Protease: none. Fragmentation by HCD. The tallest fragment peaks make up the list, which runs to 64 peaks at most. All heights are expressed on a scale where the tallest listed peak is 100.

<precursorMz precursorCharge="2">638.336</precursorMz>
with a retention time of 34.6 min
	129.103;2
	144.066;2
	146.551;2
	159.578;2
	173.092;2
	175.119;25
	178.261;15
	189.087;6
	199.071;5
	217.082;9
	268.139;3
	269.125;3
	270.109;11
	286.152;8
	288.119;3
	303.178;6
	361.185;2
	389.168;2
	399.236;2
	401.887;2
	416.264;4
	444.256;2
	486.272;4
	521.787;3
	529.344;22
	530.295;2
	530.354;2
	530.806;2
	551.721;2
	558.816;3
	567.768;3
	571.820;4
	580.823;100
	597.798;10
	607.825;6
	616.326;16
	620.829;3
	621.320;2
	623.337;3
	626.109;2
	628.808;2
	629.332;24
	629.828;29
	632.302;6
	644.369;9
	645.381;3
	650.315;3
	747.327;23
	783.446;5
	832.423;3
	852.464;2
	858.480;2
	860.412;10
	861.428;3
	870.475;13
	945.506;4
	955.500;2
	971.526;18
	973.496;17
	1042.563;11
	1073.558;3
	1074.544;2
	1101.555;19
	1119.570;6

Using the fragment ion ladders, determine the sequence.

Since the precursor at m/z 638.336 has charge 2+, its neutral mass is 1274.657 Da.

Beginning at water plus a proton (19.018), read the y ions from the C-terminus:
y1 175.119: +156.101 = R
y2 303.178: +128.059 = Q
y3 416.264: +113.086 = L/I
y4 529.344: +113.080 = L/I
y5 644.369: +115.025 = D
From the final y ion to the whole peptide (MH+): 631.30 = a stretch of undetermined residues

b ladder (N-terminus first), start = proton (1.007):
b2 217.082: +216.075 = a mass that would fit C + L/I, or D + T, or E + S
b3 288.119: +71.037 = A
b4 389.168: +101.049 = T
b6 632.302: +243.134 = a mass that would fit D + K, or R + S
b7 747.327: +115.025 = D
b8 860.412: +113.085 = L/I
b9 973.496: +113.084 = L/I
b10 1101.555: +128.059 = Q
Remainder from the last b ion to MH+ minus water: 156.10 = R

Together the steps give <216.075>AT<243.134>DLLQR, with each open stretch written as its mass. I and L are not distinguished.

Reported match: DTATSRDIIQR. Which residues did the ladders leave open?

- DT: calculated 216.075, observed 216.075
- SR: calculated 243.133, observed 243.134
The peptide's calculated mass is 1274.658 Da.

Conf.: confident, 99%
Annotation: 173.092 [internal TA], 175.119 [y1], 189.087 [a2], 199.071 [b2-H2O], 217.082 [b2], 270.109 [b3-H2O], 286.152 [y2-NH3], 288.119 [b3], 303.178 [y2], 389.168 [b4], 399.236 [y3-NH3], 416.264 [y3], 444.256 [y7++], 486.272 [y8-NH3++], 521.787 [y9-NH3++], 529.344 [y4], 530.295 [y9++], 571.820 [y10-H2O++], 580.823 [y10++], 629.332 [parent-H2O++], 629.828 [parent-NH3++], 632.302 [b6], 644.369 [y5], 747.327 [b7], 783.446 [y6-NH3], 860.412 [b8], 870.475 [y7-NH3], 945.506 [a9], 971.526 [y8-NH3], 973.496 [b9], 1042.563 [y9-NH3], 1073.558 [a10], 1101.555 [b10]